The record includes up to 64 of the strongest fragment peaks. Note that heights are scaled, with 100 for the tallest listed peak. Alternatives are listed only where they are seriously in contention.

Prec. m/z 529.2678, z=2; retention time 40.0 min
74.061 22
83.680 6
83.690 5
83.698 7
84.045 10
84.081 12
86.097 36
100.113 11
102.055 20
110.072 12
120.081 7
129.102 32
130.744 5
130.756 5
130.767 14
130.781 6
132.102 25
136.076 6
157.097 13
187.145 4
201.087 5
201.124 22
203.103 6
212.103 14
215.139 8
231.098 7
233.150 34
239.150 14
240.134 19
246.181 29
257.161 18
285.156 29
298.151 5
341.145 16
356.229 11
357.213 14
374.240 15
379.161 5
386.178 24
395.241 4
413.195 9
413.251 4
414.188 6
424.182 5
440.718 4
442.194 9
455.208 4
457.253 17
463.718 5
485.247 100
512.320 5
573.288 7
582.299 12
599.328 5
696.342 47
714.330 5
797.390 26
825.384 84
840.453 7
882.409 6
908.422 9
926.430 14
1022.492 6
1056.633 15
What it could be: {"NRDVPNETL": 0.99}
Molecular formula: C43H72N14O17
Monoisotopic mass: 1056.5200 Da
Precursor mass error: +1.0 ppm
Intensity explained: 58%
Organism: Homo sapiens
Stretches of unproven order: N1-D3
Annotated peaks:
132.10,y1 +L
233.15,y2 +T
573.29,y5 +PNE
386.18,b3 +NRD
485.25,b4 +V
582.30,b5 +P
696.34,b6 +N
825.38,b7 +E
413.20,b7 2+
926.43,b8 +T
463.72,b8 2+
215.14,y2-H2O
908.42,b8-H2O
455.21,b8-NH3 2+
457.25,a4
797.39,a7
203.10,internal ET-CO
212.10,internal PN
231.10,internal ET
341.15,internal PNE
442.19,internal PNET
74.06,imm. T
84.05,imm. E-H2O
86.10,imm. L/I
102.06,imm. E

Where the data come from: The sample comes from Homo sapiens. Sample details: material: lung tumor tissue; clinical group: non-small cell lung carcinoma; extract: MHC class I immunoprecipitation (W6/32), eluted peptides. Sample preparation did not include digestion with a protease. Spectrometer: orbitrap.